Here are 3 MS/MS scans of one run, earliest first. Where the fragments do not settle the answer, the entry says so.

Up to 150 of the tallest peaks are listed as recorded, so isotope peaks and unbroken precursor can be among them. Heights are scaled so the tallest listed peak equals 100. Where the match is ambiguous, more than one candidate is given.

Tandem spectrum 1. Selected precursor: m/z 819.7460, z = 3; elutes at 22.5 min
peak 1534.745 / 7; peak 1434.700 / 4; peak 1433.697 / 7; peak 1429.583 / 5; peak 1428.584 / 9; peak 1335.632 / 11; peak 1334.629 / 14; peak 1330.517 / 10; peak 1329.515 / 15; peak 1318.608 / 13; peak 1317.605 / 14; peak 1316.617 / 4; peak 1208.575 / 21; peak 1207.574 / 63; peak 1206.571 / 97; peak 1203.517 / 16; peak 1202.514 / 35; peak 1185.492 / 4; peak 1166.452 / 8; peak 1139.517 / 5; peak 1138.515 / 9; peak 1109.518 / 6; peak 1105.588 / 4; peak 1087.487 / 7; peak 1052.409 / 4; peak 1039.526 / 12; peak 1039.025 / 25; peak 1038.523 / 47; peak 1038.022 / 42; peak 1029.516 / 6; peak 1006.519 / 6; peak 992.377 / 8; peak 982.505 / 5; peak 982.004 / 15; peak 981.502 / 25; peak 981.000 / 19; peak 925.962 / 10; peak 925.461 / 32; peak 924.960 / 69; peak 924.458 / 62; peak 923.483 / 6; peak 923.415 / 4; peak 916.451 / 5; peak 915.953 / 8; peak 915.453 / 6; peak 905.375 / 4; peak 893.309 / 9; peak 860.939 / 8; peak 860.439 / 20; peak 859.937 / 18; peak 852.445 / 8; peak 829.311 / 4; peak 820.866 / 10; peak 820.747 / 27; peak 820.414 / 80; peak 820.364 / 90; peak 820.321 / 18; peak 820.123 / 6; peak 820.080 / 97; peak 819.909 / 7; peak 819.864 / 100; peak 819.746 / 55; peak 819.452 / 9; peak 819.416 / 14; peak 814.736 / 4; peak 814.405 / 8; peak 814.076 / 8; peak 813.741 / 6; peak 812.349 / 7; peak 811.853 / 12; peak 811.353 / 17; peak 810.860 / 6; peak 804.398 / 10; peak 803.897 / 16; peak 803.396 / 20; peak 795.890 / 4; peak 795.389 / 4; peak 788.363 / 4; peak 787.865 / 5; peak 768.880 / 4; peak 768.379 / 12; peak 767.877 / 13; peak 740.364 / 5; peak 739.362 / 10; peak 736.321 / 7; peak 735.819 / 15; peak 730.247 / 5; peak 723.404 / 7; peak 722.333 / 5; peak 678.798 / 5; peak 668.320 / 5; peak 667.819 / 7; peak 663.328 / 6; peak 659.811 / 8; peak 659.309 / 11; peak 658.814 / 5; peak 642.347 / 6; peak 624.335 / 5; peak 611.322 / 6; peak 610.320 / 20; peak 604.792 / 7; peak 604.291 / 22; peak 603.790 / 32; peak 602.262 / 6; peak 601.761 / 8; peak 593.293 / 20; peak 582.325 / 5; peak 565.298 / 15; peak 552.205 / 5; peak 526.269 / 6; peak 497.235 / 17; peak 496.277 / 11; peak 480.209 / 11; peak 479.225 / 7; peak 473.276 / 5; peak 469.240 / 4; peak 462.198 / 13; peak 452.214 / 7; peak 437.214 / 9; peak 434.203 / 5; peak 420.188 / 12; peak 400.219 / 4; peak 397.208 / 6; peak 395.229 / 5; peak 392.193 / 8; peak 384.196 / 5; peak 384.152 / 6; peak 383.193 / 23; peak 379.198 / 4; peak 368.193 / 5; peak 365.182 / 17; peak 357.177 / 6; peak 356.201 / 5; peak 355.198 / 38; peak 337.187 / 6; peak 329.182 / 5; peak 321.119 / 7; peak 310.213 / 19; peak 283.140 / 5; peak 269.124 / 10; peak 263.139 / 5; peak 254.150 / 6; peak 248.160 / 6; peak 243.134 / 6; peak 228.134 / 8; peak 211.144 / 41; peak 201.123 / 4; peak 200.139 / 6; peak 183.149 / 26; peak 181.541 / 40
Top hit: LN(-17.03)ATNIELATVQPGQNFHMFTK, 40%; or LNATN(-17.03)IELATVQPGQNFHMFTK, 10%; or other, 50%
Peaks accounted for (top candidate):
y(2) 248.160
y(3) 395.229
y(4) 526.269
y(5) 663.328
y(9) 1109.518
y(10) 1206.571
y(10)++ 603.790
y(11) 1334.629
y(11)++ 667.819
y(12) 1433.697
y(13) 1534.745
y(13)++ 767.877
y(14)++ 803.396
y(15)++ 859.937
y(16)++ 924.458
y(17)++ 981.000
y(18)++ 1038.022
b(4) 383.193
b(5) 497.235
b(6) 610.320
b(7) 739.362
b(8) 852.445
b(9) 923.483
y(11)-H2O 1316.617
y(11)-NH3 1317.605
y(11)-H2O++ 658.814
y(11)-NH3++ 659.309
y(16)-H2O++ 915.453
y(16)-NH3++ 915.953
y(18)-NH3++ 1029.516
b(4)-H2O 365.182
b(5)-H2O 479.225
b(5)-NH3 480.209
b(6)-NH3 593.293
b(7)-NH3 722.333
b(10)-H2O 1006.519
b(11)-H2O 1105.588
a(3) 254.150
a(4) 355.198
a(5) 469.240
a(6) 582.325
precursor-H2O+++ 813.741
precursor+++ 819.746
internal NI-CO 200.139
internal TV 201.123
internal NI 228.134
internal IE 243.134
internal QPG 283.140
internal TNI 329.182
internal NIE 357.177
internal N(-17.03)ATN 384.152
internal ATNI 400.219
a(4) iso1 356.201
b(4) iso1 384.196
y(10)++ iso1 604.291
y(10)++ iso2 604.792
b(6) iso1 611.322
y(11)-NH3++ iso1 659.811
y(11)++ iso1 668.320
b(7) iso1 740.364
y(13)++ iso1 768.379
y(13)++ iso2 768.880
y(14)++ iso1 803.897
y(14)++ iso2 804.398
precursor-H2O+++ iso1 814.076
precursor-H2O+++ iso2 814.405
precursor-H2O+++ iso3 814.736
precursor+++ iso1 820.080
y(15)++ iso1 860.439
y(15)++ iso2 860.939
y(16)-NH3++ iso1 916.451
y(16)++ iso1 924.960
y(16)++ iso2 925.461
y(16)++ iso3 925.962
y(17)++ iso1 981.502
y(17)++ iso2 982.004
y(17)++ iso3 982.505
y(18)++ iso1 1038.523
y(18)++ iso2 1039.025
y(18)++ iso3 1039.526
y(10) iso1 1207.574
y(10) iso2 1208.575
y(11)-NH3 iso1 1318.608
y(11) iso1 1335.632
y(12) iso1 1434.700

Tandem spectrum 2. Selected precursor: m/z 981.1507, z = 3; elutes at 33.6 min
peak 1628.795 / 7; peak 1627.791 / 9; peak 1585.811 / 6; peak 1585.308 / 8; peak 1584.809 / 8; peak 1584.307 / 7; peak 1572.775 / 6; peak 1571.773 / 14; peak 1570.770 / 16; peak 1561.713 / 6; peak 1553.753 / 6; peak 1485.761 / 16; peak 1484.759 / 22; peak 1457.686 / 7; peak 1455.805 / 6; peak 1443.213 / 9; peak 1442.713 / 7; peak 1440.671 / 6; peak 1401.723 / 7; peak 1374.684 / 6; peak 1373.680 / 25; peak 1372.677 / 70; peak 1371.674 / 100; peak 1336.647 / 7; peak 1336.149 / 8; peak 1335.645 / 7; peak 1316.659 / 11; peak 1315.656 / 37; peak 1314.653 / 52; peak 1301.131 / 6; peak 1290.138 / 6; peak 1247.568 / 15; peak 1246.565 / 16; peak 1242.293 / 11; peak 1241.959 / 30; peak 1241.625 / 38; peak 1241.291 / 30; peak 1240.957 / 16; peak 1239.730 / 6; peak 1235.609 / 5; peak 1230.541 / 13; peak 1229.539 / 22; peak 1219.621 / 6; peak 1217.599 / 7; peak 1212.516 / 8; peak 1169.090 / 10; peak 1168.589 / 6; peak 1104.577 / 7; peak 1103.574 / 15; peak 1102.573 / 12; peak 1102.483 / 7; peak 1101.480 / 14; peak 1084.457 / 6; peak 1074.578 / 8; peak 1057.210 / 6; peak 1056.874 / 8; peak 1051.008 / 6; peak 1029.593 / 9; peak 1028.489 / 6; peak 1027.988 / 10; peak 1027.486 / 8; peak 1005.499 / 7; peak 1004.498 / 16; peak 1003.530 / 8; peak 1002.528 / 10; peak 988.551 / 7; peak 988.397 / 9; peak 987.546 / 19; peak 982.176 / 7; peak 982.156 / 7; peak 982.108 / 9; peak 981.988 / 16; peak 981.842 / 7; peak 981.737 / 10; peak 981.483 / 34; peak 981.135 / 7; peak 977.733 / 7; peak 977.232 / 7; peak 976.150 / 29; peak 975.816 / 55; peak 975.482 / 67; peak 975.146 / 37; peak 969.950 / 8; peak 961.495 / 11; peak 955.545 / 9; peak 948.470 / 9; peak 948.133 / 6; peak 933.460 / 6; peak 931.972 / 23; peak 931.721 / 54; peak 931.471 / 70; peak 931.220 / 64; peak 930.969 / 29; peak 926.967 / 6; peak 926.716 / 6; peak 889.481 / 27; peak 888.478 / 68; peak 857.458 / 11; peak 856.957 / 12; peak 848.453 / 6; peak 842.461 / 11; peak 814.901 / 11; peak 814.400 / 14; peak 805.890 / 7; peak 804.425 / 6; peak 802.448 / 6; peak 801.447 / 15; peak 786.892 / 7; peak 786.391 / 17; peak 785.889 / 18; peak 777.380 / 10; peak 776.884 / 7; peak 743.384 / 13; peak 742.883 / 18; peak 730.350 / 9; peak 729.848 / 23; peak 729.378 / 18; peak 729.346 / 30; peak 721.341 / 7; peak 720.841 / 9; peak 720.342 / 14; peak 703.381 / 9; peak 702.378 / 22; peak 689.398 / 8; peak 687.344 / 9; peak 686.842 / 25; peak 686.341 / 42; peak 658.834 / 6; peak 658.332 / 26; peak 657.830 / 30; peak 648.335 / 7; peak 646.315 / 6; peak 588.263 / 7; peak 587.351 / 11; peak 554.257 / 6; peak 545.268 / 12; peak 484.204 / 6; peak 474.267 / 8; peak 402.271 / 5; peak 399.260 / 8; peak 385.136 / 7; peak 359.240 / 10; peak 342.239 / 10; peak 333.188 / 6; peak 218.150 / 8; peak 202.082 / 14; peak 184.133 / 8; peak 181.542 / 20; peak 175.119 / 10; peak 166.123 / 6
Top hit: no confident match

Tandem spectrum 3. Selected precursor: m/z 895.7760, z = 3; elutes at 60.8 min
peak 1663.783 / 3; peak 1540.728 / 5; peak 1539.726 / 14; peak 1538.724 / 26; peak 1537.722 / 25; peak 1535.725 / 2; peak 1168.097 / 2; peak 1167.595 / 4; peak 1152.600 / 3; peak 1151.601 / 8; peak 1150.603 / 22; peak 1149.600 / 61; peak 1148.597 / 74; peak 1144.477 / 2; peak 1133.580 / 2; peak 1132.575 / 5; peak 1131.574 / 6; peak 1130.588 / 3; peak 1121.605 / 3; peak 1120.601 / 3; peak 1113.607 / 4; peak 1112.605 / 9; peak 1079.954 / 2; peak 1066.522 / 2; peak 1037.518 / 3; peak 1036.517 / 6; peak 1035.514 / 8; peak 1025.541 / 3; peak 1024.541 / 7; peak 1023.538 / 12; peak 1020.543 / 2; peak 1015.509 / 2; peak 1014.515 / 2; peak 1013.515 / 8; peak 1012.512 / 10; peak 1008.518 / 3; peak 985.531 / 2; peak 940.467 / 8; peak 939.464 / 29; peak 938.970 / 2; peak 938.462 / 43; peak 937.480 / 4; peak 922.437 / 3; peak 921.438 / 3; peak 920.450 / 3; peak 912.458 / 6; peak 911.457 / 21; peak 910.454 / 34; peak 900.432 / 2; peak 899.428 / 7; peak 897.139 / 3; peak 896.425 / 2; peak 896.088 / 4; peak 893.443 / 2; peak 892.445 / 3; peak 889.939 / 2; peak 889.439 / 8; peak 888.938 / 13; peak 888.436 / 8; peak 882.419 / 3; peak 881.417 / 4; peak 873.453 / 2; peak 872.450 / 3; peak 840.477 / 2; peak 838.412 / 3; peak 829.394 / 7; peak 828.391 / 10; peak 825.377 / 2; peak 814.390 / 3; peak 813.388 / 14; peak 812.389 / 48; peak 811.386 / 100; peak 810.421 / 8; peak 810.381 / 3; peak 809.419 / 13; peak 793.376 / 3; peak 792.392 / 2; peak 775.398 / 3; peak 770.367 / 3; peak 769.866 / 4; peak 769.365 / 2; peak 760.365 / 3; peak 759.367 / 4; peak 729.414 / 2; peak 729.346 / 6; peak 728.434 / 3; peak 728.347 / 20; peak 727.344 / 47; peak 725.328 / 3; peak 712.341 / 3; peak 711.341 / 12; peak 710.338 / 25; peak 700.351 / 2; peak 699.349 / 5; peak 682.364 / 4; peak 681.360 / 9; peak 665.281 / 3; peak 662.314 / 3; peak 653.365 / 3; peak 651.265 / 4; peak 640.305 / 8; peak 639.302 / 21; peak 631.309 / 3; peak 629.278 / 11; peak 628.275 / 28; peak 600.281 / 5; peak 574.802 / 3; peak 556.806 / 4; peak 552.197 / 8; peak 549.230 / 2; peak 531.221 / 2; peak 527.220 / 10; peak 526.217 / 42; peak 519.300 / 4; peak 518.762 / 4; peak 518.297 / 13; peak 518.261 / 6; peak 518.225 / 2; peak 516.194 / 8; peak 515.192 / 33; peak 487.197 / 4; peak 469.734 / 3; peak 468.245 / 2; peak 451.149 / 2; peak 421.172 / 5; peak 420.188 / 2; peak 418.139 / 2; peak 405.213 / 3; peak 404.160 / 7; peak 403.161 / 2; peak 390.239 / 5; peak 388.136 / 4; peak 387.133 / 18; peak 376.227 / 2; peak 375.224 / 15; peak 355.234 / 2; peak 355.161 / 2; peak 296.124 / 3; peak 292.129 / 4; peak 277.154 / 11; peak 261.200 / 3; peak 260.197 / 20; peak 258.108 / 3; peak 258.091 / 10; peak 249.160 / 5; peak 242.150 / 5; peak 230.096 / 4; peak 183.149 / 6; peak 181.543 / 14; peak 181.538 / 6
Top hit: YLLQYQEPIPC(+57.02)EQLVTALC(+47.98)DIK, 90%
Precursor error: -0.6 ppm
Peaks accounted for:
y(2) 260.197
y(3) 375.224
y(4) 526.217
y(5) 639.302
y(6) 710.338
y(7) 811.386
y(8) 910.454
y(9) 1023.538
y(13) 1537.722
y(13)++ 769.365
b(2) 277.154
b(3) 390.239
b(4) 518.297
b(5) 681.360
b(6) 809.419
b(7) 938.462
b(8) 1035.514
b(9) 1148.597
y(7)-H2O 793.376
y(8)-H2O 892.445
b(6)-NH3 792.392
b(7)-H2O 920.450
b(7)-NH3 921.438
b(9)-H2O 1130.588
b(9)-NH3 1131.574
a(2) 249.160
a(5) 653.365
a(9) 1120.601
internal PC(+57.02)-CO 230.096
internal LQ 242.150
internal PC(+57.02) 258.091
internal QE 258.108
internal QY 292.129
internal QEP 355.161
internal LLQ 355.234
internal PC(+57.02)E 387.133
internal YQE-H2O 403.161
internal LQY 405.213
internal C(+57.02)EQ 418.139
internal QYQ 420.188
internal YQE 421.172
internal ALC(+47.98)D 451.149
internal QEPI 468.245
internal PC(+57.02)EQ 515.192
internal YQEP 518.225
internal C(+57.02)EQL 531.221
internal QYQE 549.230
internal PC(+57.02)EQL 628.275
internal PIPC(+57.02)EQ 725.328
internal PC(+57.02)EQLV 727.344
y(2) iso1 261.200
y(3) iso1 376.227
internal PC(+57.02)E iso1 388.136
internal PC(+57.02)EQ iso1 516.194
b(4) iso1 519.300
y(4) iso1 527.220
internal PC(+57.02)EQL iso1 629.278
y(5) iso1 640.305
b(5) iso1 682.364
y(6) iso1 711.341
y(6) iso2 712.341
internal PC(+57.02)EQLV iso1 728.347
internal PC(+57.02)EQLV iso2 729.346
y(13)++ iso1 769.866
y(13)++ iso2 770.367
b(6) iso1 810.421
y(7) iso1 812.389
y(7) iso2 813.388
y(7) iso3 814.390
y(8)-H2O iso1 893.443
y(8) iso1 911.457
y(8) iso2 912.458
b(7)-NH3 iso1 922.437
b(7) iso1 939.464
b(7) iso2 940.467
y(9) iso1 1024.541
y(9) iso2 1025.541
b(8) iso1 1036.517
b(8) iso2 1037.518
a(9) iso1 1121.605
b(9)-NH3 iso1 1132.575
b(9)-NH3 iso2 1133.580
b(9) iso1 1149.600
b(9) iso2 1150.603
b(9) iso3 1151.601
y(13) iso1 1538.724
y(13) iso2 1539.726
y(13) iso3 1540.728

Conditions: The sample under study is from Homo sapiens. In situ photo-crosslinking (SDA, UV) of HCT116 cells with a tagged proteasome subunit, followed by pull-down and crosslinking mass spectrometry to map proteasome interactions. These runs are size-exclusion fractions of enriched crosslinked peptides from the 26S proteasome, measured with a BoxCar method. The sample: treatment: in situ SDA crosslinking with UV; fraction: SEC fraction 5. Digest: trypsin. The instrument in this experiment was Orbitrap Eclipse.